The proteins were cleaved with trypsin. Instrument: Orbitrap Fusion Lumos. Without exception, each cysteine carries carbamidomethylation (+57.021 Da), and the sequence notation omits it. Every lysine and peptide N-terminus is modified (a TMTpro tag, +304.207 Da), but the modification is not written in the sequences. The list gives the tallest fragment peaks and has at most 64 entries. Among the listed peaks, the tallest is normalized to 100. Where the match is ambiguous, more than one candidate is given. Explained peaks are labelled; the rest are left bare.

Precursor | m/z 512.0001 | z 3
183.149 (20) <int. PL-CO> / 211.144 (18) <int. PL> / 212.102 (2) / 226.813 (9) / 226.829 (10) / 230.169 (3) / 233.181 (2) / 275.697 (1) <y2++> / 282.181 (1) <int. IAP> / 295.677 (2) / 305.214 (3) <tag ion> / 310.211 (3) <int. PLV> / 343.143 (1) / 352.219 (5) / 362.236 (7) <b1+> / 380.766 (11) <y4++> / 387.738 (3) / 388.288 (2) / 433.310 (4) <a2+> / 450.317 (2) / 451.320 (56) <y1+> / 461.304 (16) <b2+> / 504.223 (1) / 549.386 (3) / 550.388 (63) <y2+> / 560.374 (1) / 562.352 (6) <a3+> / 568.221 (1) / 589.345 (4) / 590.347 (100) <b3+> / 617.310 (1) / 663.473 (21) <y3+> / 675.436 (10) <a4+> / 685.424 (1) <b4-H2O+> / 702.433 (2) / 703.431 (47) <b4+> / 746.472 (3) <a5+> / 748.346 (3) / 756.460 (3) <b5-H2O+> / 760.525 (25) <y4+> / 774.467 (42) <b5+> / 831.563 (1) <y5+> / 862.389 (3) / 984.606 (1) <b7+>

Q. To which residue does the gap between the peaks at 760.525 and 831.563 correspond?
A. Observed 71.038, residue mass 71.037, matched to alanine (A).

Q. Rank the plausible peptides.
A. GVEIAPLVK 99%

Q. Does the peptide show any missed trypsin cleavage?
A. Missed cleavages: none.

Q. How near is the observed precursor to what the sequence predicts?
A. By calculation the m/z is 512.0002, which means an error of -0.2 ppm.

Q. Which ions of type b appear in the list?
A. b1, b2, b3, b4, b5 and b7.